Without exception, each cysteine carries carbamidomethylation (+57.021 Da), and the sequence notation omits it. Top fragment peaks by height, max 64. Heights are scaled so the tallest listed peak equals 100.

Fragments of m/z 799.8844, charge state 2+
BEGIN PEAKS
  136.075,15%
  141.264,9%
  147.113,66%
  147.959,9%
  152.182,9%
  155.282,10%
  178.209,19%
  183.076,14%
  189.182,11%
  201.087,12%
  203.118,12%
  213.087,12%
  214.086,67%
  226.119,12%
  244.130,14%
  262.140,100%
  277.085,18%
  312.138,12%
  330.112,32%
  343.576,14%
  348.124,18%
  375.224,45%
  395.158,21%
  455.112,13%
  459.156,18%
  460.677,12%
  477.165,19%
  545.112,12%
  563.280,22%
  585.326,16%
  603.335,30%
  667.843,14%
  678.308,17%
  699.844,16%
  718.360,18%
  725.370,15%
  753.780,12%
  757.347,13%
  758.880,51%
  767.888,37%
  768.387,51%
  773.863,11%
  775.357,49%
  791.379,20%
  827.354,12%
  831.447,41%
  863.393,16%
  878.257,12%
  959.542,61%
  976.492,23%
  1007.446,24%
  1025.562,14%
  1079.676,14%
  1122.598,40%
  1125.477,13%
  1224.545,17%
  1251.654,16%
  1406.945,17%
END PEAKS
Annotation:
imm. Y 136.075
y(1) 147.113
b(2)-H2O 183.076
b(2) 201.087
y(2)-H2O 244.130
y(2) 262.140
int M[+15.9949]E 277.085
b(3)-H2O 330.112
b(3) 348.124
y(3) 375.224
b(4)-H2O 459.156
b(4) 477.165
y(5)-H2O 585.326
y(5) 603.335
y(11)-CH4SO++ 667.843
y(11)++ 699.844
y(6) 718.360
p-CH4SO++ 767.888
p-CH4SO++ isotope 768.387
p-NH3++ 791.379
y(7) 831.447
b(7)-H2O 863.393
y(8) 959.542
y(9) 1122.598
b(9) 1125.477
b(10) 1224.545
y(10) 1251.654
Assignment: EAM[+15.9949]EYKIDEVLDK (high)
Modified residues: oxidation on M3 | Share of listed intensity explained: 58% | Protein: Cell division ATP-binding protein FtsE (Fjoh_2245, A5FHQ2) | Neutral mass: 1597.754 Da

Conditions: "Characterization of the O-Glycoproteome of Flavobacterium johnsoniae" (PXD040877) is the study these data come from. The sample was taken from Flavobacterium johnsoniae UW101. Sample details: strain: UW101; extract: SDS-PAGE gel bands, trypsin digest. Proteins were cut into peptides with trypsin. Data acquired on Orbitrap Fusion Lumos.